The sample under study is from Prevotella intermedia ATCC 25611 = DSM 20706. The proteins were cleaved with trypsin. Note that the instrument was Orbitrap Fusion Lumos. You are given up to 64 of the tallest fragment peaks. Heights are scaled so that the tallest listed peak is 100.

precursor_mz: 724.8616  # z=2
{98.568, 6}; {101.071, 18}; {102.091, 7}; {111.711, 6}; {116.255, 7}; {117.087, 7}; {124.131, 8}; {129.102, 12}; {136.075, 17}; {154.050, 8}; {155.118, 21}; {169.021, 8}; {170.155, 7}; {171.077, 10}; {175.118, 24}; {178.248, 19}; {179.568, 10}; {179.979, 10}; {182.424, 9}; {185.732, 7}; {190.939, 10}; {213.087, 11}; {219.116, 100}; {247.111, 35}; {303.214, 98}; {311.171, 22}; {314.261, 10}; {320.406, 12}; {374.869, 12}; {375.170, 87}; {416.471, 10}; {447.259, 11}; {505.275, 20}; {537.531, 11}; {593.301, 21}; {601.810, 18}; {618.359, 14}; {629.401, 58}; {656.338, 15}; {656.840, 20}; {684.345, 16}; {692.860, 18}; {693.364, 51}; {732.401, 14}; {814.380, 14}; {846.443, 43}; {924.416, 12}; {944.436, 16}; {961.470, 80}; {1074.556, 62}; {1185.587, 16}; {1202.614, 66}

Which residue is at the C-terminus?
The residue is arginine (R).

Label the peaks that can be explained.
175.118 y1 +R, 303.214 y2 +K, 505.275 y4 +SD, 618.359 y5 +I, 732.401 y6 +N, 846.443 y7 +N, 961.470 y8 +D, 1074.556 y9 +I, 1202.614 y10 +Q, 601.810 y10++, 247.111 b2 +M[+15.9949]V, 375.170 b3 +Q, 1185.587 y10-NH3, 593.301 y10-NH3++, 311.171 b3-CH4SO, 219.116 a2, 692.860 p-CH4SO++, 101.071 immonium Q

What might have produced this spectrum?
M[+15.9949]VQIDNNISDKR [almost certain, 99%]

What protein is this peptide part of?
DUF3822 domain-containing protein (CTM53_07410, A0A2D3NFZ9), residues 1 to 12; the same sequence is also encoded elsewhere (other genes: 10).

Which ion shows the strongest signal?
The ion a2 gives the peak at m/z 219.116; it corresponds to the first 2 residues (MV), charge 1+, minus CO.

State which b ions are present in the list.
b2 and b3.

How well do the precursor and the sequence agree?
The calculated m/z comes out at 724.8617, for an error of -0.2 ppm.